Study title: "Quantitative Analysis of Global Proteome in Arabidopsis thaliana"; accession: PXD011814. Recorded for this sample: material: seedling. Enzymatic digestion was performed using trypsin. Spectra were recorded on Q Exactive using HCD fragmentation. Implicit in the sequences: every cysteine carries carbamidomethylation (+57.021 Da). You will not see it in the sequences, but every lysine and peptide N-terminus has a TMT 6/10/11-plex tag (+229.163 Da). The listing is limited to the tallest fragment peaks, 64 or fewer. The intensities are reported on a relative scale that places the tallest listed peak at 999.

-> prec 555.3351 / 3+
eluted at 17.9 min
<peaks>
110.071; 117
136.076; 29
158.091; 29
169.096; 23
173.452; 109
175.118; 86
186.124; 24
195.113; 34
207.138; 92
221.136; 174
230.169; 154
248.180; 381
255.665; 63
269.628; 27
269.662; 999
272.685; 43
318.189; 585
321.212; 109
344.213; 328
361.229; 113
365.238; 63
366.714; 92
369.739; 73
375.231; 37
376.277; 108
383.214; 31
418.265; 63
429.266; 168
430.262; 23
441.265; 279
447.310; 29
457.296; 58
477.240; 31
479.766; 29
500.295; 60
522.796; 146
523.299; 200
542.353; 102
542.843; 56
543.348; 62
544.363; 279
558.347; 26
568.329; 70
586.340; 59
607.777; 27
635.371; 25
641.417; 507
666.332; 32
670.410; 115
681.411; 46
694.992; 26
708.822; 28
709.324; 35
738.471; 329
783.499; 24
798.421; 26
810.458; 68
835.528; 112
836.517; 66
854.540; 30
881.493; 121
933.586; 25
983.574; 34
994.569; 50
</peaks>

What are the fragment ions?
mz,ion
376.277,y1 +K
447.310,y2 +A
544.363,y3 +P
272.685,y3(2+)
641.417,y4 +P
321.212,y4(2+)
738.471,y5 +P
369.739,y5(2+)
835.528,y6 +P
418.265,y6(2+)
344.213,b1 +N
441.265,b2 +P
635.371,b4 +PP
361.229,y5-NH3(2+)
230.169,cleaved tag

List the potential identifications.
1. NPPPPPPPPPAK: 0.99